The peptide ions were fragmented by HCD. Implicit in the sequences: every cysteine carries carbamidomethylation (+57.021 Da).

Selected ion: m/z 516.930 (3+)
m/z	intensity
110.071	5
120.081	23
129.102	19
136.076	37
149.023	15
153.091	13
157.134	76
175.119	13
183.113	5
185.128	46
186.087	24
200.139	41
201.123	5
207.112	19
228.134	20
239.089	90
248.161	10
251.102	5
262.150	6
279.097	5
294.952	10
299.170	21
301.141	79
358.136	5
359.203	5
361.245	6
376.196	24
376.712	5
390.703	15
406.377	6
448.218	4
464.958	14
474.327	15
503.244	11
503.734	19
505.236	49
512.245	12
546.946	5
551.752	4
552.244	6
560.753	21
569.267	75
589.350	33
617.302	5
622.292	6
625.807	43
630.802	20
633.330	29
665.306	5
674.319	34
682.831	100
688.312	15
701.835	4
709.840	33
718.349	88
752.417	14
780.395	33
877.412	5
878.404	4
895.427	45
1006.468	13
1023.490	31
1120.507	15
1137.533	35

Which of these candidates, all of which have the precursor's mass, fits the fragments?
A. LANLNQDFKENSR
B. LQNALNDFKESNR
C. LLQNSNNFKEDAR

LANLNQDFKENSR (A). Ion matches (b and y): 18 for A, 9 for B and 2 for C.

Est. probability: 99%
Identified fragments:
| m/z | ion |
|---|---|
| 120.081 | Imm-F |
| 157.134 | a2+ |
| 175.119 | y1+ |
| 185.128 | b2+ |
| 186.087 | int(AN) |
| 200.139 | int(NL-CO) |
| 228.134 | int(NL) |
| 262.150 | y2+ |
| 299.170 | b3+ |
| 358.136 | int(NQD) |
| 376.196 | y3+ |
| 390.703 | y6++ |
| 448.218 | y7++ |
| 503.244 | y8-H2O++ |
| 503.734 | y8-NH3++ |
| 505.236 | y4+ |
| 512.245 | y8++ |
| 560.753 | y9-NH3++ |
| 569.267 | y9++ |
| 617.302 | y10-NH3++ |
| 625.807 | y10++ |
| 633.330 | y5+ |
| 674.319 | y11-NH3++ |
| 682.831 | y11++ |
| 709.840 | y12-NH3++ |
| 718.349 | y12++ |
| 780.395 | y6+ |
| 877.412 | y7-H2O+ |
| 878.404 | y7-NH3+ |
| 895.427 | y7+ |
| 1006.468 | y8-NH3+ |
| 1023.490 | y8+ |
| 1120.507 | y9-NH3+ |
| 1137.533 | y9+ |